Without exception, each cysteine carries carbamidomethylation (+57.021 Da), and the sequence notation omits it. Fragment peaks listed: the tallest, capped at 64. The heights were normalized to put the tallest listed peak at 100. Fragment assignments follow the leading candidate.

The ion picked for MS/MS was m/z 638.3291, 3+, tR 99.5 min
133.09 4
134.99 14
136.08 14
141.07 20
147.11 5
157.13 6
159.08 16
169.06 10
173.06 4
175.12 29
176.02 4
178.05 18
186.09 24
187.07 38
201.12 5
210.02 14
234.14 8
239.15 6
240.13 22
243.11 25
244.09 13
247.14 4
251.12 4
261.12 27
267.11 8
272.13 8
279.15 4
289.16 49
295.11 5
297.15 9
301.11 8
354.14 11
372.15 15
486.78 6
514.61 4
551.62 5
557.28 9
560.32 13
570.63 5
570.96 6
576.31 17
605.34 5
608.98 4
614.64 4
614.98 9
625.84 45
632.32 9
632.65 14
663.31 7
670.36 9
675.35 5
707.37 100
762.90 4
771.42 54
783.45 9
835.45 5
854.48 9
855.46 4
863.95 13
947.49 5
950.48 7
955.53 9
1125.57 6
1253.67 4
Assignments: 175.12 is y(1) +R, 289.16 is y(2) +N, 486.78 is y(8)++, 560.32 is y(9)++ +F, 625.84 is y(10)++ +M, 707.37 is y(11)++ +Y, 771.42 is y(12)++ +K, 835.45 is y(13)++ +Q, 863.95 is y(14)++ +G, 576.31 is y(14)+++, 187.07 is b(2) +AD, 244.09 is b(3) +G, 372.15 is b(4) +Q, 663.31 is b(6) +KY, 272.13 is y(2)-NH3, 557.28 is y(4)-NH3, 279.15 is y(4)-NH3++, 670.36 is y(5)-NH3, 783.45 is y(6)-NH3, 854.48 is y(7)-NH3, 955.53 is y(8)-NH3, 169.06 is b(2)-H2O, 354.14 is b(4)-H2O, 159.08 is a(2), 632.32 is precursor-H2O+++, 632.65 is precursor-NH3+++, 173.06 is internal DG, 186.09 is internal GQ, 267.11 is internal YM-CO, 295.11 is internal YM, 301.11 is internal DGQ, 136.08 is immonium Y
Rank 1: ADGQKYMFTALIRENR, probability 99%
Theoretical neutral mass: 1911.9625 Da; Mass error: +1.5 ppm; Share of listed intensity explained: 68%; Bond coverage: 9 of 15; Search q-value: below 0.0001; Stretches of unproven order: A1-D2, T9-E14

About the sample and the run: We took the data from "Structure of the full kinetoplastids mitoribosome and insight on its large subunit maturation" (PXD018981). Species listed for the study: Leishmania tarentolae and Trypanosoma cruzi cruzi. Proteins were digested with trypsin. Fragmentation: HCD; instrument: Q Exactive.